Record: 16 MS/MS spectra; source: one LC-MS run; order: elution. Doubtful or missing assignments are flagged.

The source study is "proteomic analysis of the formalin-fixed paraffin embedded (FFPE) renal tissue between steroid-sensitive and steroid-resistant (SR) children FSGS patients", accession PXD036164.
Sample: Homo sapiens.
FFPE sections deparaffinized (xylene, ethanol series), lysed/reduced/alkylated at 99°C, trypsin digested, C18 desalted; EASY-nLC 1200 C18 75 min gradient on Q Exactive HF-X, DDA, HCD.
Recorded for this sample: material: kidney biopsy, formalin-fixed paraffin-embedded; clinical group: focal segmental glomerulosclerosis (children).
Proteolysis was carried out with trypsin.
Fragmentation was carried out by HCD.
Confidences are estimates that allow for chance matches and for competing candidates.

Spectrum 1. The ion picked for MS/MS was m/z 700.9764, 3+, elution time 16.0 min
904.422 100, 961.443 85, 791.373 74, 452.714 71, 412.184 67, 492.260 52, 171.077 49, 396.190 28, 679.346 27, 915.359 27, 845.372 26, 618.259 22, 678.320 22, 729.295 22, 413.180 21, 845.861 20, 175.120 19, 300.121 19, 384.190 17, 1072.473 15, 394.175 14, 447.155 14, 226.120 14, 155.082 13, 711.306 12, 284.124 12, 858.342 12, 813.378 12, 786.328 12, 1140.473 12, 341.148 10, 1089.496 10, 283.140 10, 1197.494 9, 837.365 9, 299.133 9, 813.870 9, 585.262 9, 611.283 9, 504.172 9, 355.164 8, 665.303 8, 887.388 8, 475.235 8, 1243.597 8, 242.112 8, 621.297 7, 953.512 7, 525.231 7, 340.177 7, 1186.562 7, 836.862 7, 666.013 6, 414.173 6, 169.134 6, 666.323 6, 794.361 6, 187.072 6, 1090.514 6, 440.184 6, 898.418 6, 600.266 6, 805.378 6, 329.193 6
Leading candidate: GP(+15.99)P(+15.99)GAP(+15.99)GEM(+15.99)GPQGP(+15.99)P(+15.99)GEP(+15.99)GFR
Probability correct: 70%
Not ruled out: -
Observed mass: 2099.907 Da
Annotation:
y1	175.120
y4	492.260
y5	621.297
y6	678.320
y7	791.373
y7++	396.190
y8	904.422
y8++	452.714
y9	961.443
y10	1089.496
y11	1186.562
y12	1243.597
y16++	845.372
b2	171.077
b3	284.124
b4	341.148
b5	412.184
b6	525.231
b8	711.306
b9	858.342
b10	915.359
b12	1140.473
b13	1197.494
y4-NH3	475.235
y8-NH3	887.388
y10-NH3	1072.473
y11-NH3++	585.262
y16-NH3++	836.862
b5-H2O	394.175
a5	384.190
int. GP	155.082
int. GE	187.072
int. PQ	226.120
int. GPQ	283.140
int. P(+15.99)GE	300.121
int. P(+15.99)P(+15.99)GA	355.164
int. P(+15.99)GEM(+15.99)	447.155
y16-NH3++ iso1	837.365

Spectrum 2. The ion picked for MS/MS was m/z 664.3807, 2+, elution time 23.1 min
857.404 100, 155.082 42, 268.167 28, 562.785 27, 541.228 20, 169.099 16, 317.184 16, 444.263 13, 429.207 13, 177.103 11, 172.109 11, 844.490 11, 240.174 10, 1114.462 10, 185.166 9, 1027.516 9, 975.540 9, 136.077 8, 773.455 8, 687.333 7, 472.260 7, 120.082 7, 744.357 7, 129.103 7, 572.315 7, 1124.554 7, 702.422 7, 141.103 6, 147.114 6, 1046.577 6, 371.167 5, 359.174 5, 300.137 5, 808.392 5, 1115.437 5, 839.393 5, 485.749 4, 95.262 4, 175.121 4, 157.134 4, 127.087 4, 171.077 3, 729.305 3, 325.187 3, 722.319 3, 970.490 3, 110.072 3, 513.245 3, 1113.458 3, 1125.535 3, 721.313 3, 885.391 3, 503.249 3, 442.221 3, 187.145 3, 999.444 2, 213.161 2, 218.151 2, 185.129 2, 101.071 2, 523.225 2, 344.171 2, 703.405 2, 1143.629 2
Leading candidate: IAPAMAAGNTVIAK
Probability correct: 90%
Not ruled out: -
Elemental formula: C58H102N16O17S
Calculated mass: 1326.7330 Da
Mass error: +10.5 ppm
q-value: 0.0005
Observed mass: 1326.747 Da
Annotation:
y1	147.114
y2	218.151
y7	702.422
y8	773.455
y9	844.490
y10	975.540
y11	1046.577
y12	1143.629
y12++	572.315
b2	185.129
y1-H2O	129.103
a2	157.134

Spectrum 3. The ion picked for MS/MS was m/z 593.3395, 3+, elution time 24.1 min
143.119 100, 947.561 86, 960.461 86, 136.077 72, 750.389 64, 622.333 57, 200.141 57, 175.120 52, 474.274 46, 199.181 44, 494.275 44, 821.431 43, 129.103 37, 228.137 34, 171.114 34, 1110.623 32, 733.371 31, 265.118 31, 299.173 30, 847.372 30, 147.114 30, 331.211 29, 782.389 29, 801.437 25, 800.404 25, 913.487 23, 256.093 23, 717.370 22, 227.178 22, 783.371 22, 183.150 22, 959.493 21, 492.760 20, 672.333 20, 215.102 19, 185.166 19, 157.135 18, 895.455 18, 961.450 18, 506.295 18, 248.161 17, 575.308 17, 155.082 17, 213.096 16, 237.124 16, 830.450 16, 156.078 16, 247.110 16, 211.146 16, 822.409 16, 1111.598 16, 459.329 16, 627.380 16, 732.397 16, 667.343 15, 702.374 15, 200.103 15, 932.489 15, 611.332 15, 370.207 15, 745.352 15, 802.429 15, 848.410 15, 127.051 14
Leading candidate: AVQAAVQYPYEVGIK(+14.02)K
Probability correct: 35%
Not ruled out: -
Observed mass: 1776.997 Da
Annotation:
y1	147.114
y4	459.329
y8	947.561
y9	1110.623
b2	171.114
b3	299.173
b4	370.207
y1-H2O	129.103
y10-NH3++	611.332
a2	143.119
Imm-Y	136.077

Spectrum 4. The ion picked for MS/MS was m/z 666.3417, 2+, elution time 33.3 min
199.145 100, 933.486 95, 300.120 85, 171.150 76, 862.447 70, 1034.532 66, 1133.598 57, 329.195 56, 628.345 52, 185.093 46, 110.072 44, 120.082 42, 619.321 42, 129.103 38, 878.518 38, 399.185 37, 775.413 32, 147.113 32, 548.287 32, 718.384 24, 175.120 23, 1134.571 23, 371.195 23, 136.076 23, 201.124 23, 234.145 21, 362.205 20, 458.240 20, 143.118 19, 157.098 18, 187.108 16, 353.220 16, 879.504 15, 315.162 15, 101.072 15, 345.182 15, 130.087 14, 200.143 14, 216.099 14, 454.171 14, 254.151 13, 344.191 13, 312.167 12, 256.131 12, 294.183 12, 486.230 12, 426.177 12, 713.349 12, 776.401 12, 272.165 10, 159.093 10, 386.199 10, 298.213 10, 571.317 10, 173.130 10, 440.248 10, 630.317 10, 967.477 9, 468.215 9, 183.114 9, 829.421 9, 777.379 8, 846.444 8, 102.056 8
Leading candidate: (+27.99)-GVDVSQVAWQSK
Probability correct: 90%
Not ruled out: -
Elemental formula: C58H90N16O20
Calculated mass: 1330.6517 Da
Mass error: +12.8 ppm
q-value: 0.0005
Observed mass: 1330.669 Da
Annotation:
y1	147.113
y2	234.145
y3	362.205
y4	548.287
y5	619.321
y6	718.384
y7	846.444
y8	933.486
b2	185.093
b3	300.120
b4	399.185
b7	713.349
y1-H2O	129.103
y1-NH3	130.087
y3-H2O	344.191
y3-NH3	345.182
y7-NH3	829.421
y8-H2O++	458.240
b5-H2O	468.215
a2	157.098
a4	371.195
Imm-Q	101.072
Imm-W	159.093

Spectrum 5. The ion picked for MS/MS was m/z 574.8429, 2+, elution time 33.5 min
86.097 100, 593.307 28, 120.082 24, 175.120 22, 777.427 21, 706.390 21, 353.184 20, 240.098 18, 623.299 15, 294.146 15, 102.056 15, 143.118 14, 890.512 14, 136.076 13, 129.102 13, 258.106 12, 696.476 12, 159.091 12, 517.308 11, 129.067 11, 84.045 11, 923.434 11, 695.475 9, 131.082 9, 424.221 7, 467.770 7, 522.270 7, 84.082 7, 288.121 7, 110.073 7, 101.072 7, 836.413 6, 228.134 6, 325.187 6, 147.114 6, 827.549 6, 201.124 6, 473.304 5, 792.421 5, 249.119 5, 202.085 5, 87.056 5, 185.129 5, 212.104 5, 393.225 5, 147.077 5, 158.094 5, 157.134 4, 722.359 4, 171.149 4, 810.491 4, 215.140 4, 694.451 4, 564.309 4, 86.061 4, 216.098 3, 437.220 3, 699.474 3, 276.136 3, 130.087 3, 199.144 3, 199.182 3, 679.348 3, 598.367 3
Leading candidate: (+57.02)-TYQLLVQVK
Probability correct: 50%
Not ruled out: -
Observed mass: 1147.671 Da
Annotation:
y1	147.114
y4	473.304
y6	699.474
y7	827.549
y1-H2O	129.102
y1-NH3	130.087
a1	131.082
a2	294.146
Imm-Q-NH3	84.045
Imm-K-NH3	84.082
Imm-L/I	86.097
Imm-Q	101.072
Imm-Y	136.076

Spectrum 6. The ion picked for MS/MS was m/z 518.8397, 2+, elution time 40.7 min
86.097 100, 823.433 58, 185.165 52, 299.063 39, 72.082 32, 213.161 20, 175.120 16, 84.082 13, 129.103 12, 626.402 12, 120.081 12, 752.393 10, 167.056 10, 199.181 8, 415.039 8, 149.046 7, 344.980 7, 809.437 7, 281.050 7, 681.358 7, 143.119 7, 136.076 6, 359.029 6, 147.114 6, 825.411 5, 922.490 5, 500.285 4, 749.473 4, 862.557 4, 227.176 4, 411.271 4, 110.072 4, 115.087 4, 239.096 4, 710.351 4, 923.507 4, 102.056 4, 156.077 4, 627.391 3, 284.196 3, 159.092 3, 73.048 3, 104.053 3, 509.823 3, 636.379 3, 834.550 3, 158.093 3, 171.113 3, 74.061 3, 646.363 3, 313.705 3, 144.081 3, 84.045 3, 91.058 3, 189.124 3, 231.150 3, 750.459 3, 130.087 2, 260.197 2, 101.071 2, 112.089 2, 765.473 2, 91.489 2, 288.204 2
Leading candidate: none found
Observed mass: 1035.665 Da

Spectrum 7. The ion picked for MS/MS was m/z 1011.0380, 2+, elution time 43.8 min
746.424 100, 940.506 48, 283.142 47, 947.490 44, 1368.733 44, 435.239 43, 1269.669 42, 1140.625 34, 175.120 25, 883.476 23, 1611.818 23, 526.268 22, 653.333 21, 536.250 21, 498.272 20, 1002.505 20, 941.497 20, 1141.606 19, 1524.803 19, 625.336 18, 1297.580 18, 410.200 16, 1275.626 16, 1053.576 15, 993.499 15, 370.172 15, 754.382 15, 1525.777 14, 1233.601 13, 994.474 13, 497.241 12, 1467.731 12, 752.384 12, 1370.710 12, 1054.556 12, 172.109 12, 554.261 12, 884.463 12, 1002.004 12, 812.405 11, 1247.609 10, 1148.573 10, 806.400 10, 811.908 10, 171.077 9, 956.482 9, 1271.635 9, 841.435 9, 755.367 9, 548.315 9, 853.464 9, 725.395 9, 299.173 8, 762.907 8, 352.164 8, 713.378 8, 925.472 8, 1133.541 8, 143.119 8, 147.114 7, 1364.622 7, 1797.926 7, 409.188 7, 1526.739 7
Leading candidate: (+27.99)-VPGQSGVVESIGHPTLPYR
Probability correct: 90%
Not ruled out: -
Elemental formula: C90H141N25O28
Calculated mass: 2020.0378 Da
Mass error: +11.7 ppm
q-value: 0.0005
Observed mass: 2020.061 Da
Annotation:
y1	175.120
y3	435.239
y4	548.315
y6	746.424
y7	883.476
y8	940.506
y9	1053.576
y10	1140.625
y11	1269.669
y12	1368.733
y14	1524.803
y14++	762.907
y15	1611.818
y18++	947.490
b4	410.200
b5	497.241
b6	554.261
b7	653.333
b8	752.384
b13	1275.626
y13-H2O++	725.395
b6-H2O	536.250
prec-H2O++	1002.004
prec-NH3++	1002.505
int. PGQ	283.142
int. PGQS	370.172

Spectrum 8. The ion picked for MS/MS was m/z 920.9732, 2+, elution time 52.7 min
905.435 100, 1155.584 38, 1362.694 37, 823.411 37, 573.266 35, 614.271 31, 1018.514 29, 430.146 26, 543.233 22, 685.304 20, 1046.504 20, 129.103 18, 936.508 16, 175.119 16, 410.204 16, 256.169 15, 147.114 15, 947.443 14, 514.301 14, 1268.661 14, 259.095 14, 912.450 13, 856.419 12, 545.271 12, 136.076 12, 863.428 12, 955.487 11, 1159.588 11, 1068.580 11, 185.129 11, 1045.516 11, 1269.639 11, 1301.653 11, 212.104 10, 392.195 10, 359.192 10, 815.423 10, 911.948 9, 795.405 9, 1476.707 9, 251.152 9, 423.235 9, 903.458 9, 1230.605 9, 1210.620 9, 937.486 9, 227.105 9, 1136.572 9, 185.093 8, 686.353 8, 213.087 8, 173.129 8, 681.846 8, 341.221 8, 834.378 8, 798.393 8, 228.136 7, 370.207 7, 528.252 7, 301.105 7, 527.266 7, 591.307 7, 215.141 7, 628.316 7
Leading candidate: (+27.99)-LGPNYLHIPVNC(+57.02)PYR
Probability correct: 40%
Not ruled out: -
Observed mass: 1839.932 Da
Annotation:
y1	175.119
y7	905.435
y8	1018.514
y9	1155.584
y10	1268.661
b4	410.204
b5	573.266
b6	686.353
b7	823.411
b4-H2O	392.195
a5	545.271
prec-H2O++	911.948
prec-NH3++	912.450
Imm-Y	136.076

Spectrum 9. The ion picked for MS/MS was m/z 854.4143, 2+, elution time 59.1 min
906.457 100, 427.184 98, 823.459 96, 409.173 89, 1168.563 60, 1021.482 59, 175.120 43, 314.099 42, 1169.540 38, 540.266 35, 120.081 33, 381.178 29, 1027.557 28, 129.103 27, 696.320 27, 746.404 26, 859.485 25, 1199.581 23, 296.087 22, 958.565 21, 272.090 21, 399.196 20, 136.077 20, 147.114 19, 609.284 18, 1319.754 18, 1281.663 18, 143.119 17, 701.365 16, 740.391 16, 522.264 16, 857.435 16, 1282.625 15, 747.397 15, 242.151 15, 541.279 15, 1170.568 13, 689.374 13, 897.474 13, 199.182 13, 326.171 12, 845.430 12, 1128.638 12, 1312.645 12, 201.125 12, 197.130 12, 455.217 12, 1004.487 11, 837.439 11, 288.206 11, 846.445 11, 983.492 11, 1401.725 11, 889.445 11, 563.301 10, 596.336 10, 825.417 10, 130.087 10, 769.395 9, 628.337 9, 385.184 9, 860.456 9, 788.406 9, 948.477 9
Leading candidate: EN(-17.03)SLLFDPLSSSSSNK
Probability correct: 70%
Not ruled out: -
Observed mass: 1706.814 Da
Annotation:
y1	147.114
y6	609.284
y7	696.320
y9	906.457
y10	1021.482
y11	1168.563
b3	314.099
b4	427.184
b5	540.266
y1-H2O	129.103
y1-NH3	130.087
b3-H2O	296.087
b4-H2O	409.173
b5-H2O	522.264
b11-NH3	1169.540
int. SL	201.125
int. DPL	326.171
Imm-F	120.081

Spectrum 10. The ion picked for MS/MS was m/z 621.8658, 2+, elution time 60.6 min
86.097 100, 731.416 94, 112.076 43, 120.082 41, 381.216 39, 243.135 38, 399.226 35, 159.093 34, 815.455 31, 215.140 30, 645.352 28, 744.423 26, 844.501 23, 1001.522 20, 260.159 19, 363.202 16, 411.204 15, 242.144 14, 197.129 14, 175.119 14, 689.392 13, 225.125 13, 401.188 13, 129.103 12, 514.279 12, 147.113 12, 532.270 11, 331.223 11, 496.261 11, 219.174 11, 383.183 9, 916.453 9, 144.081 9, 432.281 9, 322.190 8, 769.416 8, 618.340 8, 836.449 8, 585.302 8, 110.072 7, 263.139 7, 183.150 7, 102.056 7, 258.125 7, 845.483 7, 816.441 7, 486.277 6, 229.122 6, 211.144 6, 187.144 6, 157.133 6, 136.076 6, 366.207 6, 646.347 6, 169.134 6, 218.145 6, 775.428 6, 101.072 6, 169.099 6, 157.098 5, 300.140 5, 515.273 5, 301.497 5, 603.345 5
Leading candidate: unidentified
Observed mass: 1241.717 Da

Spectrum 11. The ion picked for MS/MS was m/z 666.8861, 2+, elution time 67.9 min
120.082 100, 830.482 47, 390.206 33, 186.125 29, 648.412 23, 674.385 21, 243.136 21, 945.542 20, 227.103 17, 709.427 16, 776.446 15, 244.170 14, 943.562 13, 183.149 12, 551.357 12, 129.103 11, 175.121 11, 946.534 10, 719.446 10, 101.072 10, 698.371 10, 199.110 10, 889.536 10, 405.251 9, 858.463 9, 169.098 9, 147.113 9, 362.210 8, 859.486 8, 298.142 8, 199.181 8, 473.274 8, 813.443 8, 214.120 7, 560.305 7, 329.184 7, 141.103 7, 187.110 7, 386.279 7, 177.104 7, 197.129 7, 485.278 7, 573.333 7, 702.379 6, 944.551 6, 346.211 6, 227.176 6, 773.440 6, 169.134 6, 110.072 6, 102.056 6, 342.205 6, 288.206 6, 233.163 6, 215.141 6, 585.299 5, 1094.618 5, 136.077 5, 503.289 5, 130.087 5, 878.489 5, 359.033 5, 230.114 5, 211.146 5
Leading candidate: (+27.99)-TLFLGVTNLQAK
Probability correct: 80%
Not ruled out: -
Observed mass: 1331.758 Da
Annotation:
y1	147.113
y3	346.211
y5	573.333
y6	674.385
y7	773.440
y8	830.482
y9	943.562
b2	243.136
b3	390.206
b4	503.289
b5	560.305
y1-H2O	129.103
y1-NH3	130.087
y3-NH3	329.184
y8-NH3	813.443
b4-H2O	485.278
a1	102.056
a2	215.141
a3	362.210
Imm-Q	101.072
Imm-F	120.082

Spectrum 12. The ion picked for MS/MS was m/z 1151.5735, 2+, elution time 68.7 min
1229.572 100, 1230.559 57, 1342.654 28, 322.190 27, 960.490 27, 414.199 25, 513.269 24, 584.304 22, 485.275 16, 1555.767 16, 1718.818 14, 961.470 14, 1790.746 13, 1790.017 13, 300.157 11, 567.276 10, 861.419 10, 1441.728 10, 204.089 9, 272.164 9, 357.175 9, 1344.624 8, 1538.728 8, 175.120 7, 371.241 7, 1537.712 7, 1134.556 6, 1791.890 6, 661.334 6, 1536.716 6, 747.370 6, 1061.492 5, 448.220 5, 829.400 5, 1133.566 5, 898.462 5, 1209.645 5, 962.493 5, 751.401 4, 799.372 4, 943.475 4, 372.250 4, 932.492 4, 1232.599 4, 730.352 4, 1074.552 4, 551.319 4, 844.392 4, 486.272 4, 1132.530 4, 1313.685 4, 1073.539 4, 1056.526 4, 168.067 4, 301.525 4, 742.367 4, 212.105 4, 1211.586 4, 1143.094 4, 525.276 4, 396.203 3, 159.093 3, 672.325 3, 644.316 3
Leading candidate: (+57.02)-LEGGVAYNVIPATMSASFDFR
Probability correct: 65%
Not ruled out: LE(+57.02)GGVAYNVIPATMSASFDFR, 10%
Observed mass: 2301.132 Da
Annotation for the leading candidate:
y1	175.120
y2	322.190
y6	742.367
y7	829.400
y9	1061.492
y10	1132.530
y11	1229.572
y12	1342.654
y13	1441.728
y14	1555.767
b2	300.157
b3	357.175
b4	414.199
b5	513.269
b6	584.304
b7	747.370
b8	861.419
b9	960.490
b17	1718.818
y14-NH3	1538.728
b8-NH3	844.392
b9-NH3	943.475
b10-NH3	1056.526
a2	272.164
a5	485.275
a9	932.492
int. VAYN	448.220

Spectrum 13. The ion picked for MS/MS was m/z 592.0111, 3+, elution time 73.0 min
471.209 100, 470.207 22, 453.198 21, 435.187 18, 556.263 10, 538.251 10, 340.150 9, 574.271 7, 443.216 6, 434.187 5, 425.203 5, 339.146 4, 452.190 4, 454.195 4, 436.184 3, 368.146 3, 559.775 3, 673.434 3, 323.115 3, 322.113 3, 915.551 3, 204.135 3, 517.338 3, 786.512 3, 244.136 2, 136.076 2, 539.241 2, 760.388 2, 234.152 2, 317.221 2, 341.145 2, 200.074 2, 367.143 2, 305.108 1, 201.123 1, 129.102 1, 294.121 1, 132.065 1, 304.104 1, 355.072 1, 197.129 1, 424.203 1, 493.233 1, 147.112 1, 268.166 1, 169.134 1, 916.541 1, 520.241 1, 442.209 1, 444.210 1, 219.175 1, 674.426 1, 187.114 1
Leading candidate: YSLEPVAVELK(+27.99)SLLGK
Probability correct: 40%
Not ruled out: -
Observed mass: 1773.011 Da
Annotation:
y1	147.112
y2	204.135
y3	317.221
y5	517.338
y6	673.434
y7	786.512
y8	915.551
b4	493.233
b7	760.388
y1-H2O	129.102
Imm-Y	136.076

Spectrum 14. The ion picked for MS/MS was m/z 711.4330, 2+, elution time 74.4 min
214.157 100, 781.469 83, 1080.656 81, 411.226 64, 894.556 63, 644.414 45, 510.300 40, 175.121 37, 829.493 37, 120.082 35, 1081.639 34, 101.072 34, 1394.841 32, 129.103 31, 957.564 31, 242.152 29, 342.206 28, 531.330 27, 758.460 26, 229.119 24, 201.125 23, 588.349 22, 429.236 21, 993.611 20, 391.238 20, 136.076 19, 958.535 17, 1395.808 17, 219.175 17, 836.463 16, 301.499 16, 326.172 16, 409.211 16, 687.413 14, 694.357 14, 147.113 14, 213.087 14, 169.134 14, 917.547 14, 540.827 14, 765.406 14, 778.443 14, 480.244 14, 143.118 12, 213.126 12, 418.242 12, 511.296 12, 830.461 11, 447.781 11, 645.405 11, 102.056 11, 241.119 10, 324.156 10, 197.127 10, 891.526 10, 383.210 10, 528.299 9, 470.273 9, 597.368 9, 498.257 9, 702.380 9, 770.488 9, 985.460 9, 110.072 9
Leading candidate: (+27.99)-SLISVIHLITAAR
Probability correct: 85%
Not ruled out: -
Elemental formula: C64H112N18O18
Calculated mass: 1420.8402 Da
Mass error: +7.9 ppm
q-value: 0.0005
Observed mass: 1420.851 Da
Annotation:
y1	175.121
y4	418.242
y5	531.330
y6	644.414
y7	781.469
y7++	391.238
y8	894.556
y8++	447.781
y9	993.611
y10	1080.656
y10++	540.827
y11++	597.368
b2	229.119
b3	342.206
b4	429.236
b5	528.299
b7	778.443
b8	891.526
y12-NH3++	645.405
b4-H2O	411.226
b5-H2O	510.300
a2	201.125
Imm-H	110.072

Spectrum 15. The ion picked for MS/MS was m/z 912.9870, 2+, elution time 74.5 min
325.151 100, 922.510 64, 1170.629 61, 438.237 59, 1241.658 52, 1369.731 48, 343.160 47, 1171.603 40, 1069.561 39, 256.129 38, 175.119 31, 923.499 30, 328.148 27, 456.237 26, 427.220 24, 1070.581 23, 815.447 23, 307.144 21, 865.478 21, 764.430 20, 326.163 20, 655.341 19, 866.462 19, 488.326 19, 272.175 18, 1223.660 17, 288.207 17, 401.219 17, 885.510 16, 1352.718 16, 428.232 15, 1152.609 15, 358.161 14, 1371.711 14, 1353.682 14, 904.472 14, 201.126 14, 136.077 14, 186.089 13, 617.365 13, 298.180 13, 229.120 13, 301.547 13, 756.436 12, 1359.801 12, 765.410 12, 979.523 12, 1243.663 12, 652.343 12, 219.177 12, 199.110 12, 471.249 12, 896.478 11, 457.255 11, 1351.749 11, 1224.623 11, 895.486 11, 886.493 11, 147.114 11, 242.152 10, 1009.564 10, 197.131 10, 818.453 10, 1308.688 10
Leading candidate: (+27.99)-VQSLQATFGTFESILR
Probability correct: 90%
Not ruled out: -
Elemental formula: C82H129N21O26
Calculated mass: 1823.9418 Da
Mass error: +9.7 ppm
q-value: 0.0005
Observed mass: 1823.959 Da
Annotation:
y1	175.119
y2	288.207
y4	488.326
y5	617.365
y6	764.430
y7	865.478
y8	922.510
y9	1069.561
y10	1170.629
y11	1241.658
y12	1369.731
b2	256.129
b3	343.160
b4	456.237
b6	655.341
y10-H2O	1152.609
y11-H2O	1223.660
y11-NH3	1224.623
b3-H2O	325.151
b4-H2O	438.237
prec-NH3++	904.472
int. SL	201.126
int. LQ	242.152

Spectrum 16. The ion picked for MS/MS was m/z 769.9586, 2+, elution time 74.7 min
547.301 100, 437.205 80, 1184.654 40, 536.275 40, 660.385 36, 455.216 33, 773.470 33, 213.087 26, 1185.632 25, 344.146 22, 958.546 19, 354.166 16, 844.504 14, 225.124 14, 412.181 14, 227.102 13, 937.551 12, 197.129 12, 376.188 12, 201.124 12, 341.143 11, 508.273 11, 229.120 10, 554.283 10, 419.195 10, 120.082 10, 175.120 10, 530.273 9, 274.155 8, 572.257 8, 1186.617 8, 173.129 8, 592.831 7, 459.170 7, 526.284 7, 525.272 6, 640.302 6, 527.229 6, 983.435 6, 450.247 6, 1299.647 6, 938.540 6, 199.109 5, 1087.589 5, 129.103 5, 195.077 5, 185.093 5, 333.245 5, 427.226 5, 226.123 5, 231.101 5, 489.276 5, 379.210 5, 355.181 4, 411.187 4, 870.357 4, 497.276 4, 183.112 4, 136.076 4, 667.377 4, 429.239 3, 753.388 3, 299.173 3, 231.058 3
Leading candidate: no confident match
Observed mass: 1537.903 Da